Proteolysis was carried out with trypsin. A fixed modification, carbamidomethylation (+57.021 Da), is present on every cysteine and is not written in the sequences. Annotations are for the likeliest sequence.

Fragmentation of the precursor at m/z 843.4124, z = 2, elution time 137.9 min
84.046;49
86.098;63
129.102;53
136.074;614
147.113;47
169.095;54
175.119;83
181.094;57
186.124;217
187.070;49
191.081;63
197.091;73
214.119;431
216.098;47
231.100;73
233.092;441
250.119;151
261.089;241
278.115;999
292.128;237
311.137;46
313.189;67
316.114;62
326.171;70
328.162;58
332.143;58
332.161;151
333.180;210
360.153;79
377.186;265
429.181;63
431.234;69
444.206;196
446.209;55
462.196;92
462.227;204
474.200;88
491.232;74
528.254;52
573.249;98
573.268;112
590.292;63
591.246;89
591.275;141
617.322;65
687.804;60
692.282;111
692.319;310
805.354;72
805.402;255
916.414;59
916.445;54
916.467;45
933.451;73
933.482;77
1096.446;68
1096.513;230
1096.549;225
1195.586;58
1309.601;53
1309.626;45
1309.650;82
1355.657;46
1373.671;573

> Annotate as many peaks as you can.
| m/z | ion |
|---|---|
| 147.11 | y1 |
| 333.18 | y3 |
| 462.23 | y4 |
| 591.28 | y5 |
| 692.32 | y6 |
| 805.40 | y7 |
| 933.45 | y8 |
| 1096.51 | y9 |
| 1195.59 | y10 |
| 1309.63 | y11 |
| 278.12 | b2 |
| 377.19 | b3 |
| 491.23 | b4 |
| 590.29 | b5 |
| 129.10 | y1-H2O |
| 444.21 | y4-H2O |
| 573.25 | y5-H2O |
| 916.41 | y8-NH3 |
| 261.09 | b2-NH3 |
| 360.15 | b3-NH3 |
| 474.20 | b4-NH3 |
| 573.27 | b5-NH3 |
| 250.12 | a2 |
| 186.12 | internal-NV-CO |
| 187.07 | internal-EG |
| 214.12 | internal-NV |
| 231.10 | internal-TE |
| 292.13 | internal-YQ |
| 313.19 | internal-VNV |
| 316.11 | internal-EEG |
| 328.16 | internal-NVN |
| 84.05 | immonium E-H2O |
| 86.10 | immonium L/I |
| 136.07 | immonium Y |

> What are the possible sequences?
{"YNVNVYQITEEGEK": 0.99}